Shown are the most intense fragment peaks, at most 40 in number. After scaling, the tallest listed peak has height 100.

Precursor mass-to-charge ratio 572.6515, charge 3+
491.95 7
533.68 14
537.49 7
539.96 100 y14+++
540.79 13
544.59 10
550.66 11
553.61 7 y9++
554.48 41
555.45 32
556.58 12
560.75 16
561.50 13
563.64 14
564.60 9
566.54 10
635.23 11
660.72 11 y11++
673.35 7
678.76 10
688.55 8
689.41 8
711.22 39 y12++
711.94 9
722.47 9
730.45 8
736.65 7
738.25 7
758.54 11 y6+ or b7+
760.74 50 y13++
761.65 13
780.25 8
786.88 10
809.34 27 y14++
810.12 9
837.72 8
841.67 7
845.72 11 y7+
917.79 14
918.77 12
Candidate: VPVTVDFISVVEFHK, 99%
Modifications: none
Elemental formula: C82H126N18O22
Calculated mass: 1714.9294 Da
Precursor mass error: +1.9 ppm
Share of listed intensity explained: 41%
Bonds covered: 6 of 14
Order not fixed by the main ion series: V5-D6, F7-I8, S9-K15

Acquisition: The sample derives from Selaginella moellendorffii. The sample: run type: fraction series; material: green tissue; extract: native protein extract, size exclusion chromatography; fraction: SEC fraction 23. The protease used was trypsin. Mass spectrometer: Orbitrap Fusion Lumos. Low-resolution MS/MS; allow 0.5 m/z on fragment masses.